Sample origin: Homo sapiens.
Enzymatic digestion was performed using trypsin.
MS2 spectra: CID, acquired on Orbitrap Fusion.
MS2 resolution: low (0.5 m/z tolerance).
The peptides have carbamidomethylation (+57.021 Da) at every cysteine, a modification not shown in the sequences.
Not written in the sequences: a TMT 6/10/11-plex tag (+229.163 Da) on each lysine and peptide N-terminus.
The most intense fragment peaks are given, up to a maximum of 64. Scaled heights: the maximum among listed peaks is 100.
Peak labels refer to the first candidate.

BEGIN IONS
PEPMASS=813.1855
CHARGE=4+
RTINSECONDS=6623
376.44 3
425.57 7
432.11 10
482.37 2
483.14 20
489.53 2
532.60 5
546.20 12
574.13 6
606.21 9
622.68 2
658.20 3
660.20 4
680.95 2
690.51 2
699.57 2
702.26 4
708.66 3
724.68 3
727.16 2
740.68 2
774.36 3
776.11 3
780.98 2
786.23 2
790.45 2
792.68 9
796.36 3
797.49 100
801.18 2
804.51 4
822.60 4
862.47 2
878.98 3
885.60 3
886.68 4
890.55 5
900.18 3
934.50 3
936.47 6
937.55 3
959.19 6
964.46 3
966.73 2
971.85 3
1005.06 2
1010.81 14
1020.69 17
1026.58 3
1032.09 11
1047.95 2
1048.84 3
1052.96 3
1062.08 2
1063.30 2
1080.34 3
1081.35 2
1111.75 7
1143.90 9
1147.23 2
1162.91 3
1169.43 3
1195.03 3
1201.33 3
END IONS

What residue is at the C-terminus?
Lysine, i.e. K.

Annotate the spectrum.
432.11 -> y(3)^2+ | 483.14 -> b(4)^2+ | 546.20 -> y(5)^2+ | 606.21 -> b(6)^2+ | 804.51 -> y(9)^2+ | 964.46 -> b(4) | 1020.69 -> y(13)^2+ | 1143.90 -> y(15)^2+ | 1201.33 -> y(16)^2+

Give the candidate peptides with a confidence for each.
#1 FKDDVM[Oxidation]PATYCEIDLDKEK (99%)

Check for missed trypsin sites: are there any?
2, located after K2 and K17.

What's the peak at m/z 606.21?
What appears at m/z 606.21 is b(6)^2+, namely the first 6 residues (FKDDVM), charge 2+.